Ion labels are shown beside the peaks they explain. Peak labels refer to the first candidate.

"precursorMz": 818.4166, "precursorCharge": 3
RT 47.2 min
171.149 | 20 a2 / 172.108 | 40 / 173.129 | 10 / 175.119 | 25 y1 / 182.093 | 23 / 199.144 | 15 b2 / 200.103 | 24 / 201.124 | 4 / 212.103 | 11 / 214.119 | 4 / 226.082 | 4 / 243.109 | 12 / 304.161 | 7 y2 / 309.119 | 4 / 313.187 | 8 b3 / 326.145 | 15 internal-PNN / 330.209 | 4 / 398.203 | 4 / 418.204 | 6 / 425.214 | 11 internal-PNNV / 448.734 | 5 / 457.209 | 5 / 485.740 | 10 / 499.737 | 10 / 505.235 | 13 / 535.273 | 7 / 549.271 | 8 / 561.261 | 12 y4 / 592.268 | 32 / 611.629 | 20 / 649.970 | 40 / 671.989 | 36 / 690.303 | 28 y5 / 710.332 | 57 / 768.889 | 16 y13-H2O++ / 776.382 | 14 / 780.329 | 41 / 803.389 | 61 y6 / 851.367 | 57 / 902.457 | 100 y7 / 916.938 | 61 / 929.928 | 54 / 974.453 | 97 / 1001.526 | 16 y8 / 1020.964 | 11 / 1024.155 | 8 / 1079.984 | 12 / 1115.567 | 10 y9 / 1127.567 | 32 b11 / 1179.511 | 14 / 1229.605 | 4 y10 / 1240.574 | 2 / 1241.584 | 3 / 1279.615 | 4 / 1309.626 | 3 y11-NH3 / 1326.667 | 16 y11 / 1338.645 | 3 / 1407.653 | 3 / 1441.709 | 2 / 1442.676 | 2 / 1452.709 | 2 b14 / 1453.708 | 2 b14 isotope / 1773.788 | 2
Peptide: VVNQGTGKDLDPNNVVIEQEER
Match confidence: very high, 99%
Molecular formula: C102H169N31O39
Calculated monoisotopic mass: 2452.2194 Da
Matched intensity: 34%
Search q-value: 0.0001
Protein's organism: Mus musculus
Precursor neutral mass: 2452.228 Da
Order not fixed by the main ion series: Q4-D11, Q19-E20

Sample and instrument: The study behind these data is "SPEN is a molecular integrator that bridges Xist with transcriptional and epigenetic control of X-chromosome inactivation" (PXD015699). Species of origin: Mus musculus. Sample conditions: material: nuclear extract; extract: GFP-trap immunoprecipitate. The peptides come from proteins digested with trypsin. Precursors were fragmented using HCD; instrument: Q Exactive HF-X.